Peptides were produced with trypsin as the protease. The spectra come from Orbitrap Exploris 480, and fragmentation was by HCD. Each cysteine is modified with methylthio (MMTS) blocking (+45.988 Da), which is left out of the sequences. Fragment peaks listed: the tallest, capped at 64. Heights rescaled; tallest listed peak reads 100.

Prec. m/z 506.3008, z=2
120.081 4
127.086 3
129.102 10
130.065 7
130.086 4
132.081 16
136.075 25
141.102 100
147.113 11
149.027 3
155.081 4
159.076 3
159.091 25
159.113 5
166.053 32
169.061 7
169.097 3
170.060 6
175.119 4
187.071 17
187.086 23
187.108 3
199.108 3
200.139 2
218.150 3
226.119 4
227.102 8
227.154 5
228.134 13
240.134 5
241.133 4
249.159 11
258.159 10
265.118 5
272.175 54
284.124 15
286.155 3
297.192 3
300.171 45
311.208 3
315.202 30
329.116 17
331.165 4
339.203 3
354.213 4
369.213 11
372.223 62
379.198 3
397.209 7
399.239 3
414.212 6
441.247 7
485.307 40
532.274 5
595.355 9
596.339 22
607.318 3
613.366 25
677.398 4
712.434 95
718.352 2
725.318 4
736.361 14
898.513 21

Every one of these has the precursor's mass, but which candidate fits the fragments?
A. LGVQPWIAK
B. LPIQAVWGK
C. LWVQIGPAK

C: LWVQIGPAK. Count of matched b and y ions: 3 for A, 2 for B and 10 for C.

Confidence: 99%
Fragment assignments: 147.113 [y1], 218.150 [y2], 315.202 [y3], 372.223 [y4], 485.307 [y5], 613.366 [y6], 712.434 [y7], 898.513 [y8], 300.171 [b2], 399.239 [b3], 129.102 [y1-H2O], 130.086 [y1-NH3], 200.139 [y2-H2O], 297.192 [y3-H2O], 354.213 [y4-H2O], 596.339 [y6-NH3], 441.247 [y8-NH3(2+)], 272.175 [a2], 127.086 [internal GP-CO], 141.102 [internal PA-CO], 155.081 [internal GP], 169.097 [internal PA], 226.119 [internal GPA], 228.134 [internal VQ], 258.159 [internal WV-CO], 286.155 [internal WV], 339.203 [internal IGPA], 414.212 [internal WVQ], 159.091 [immonium W]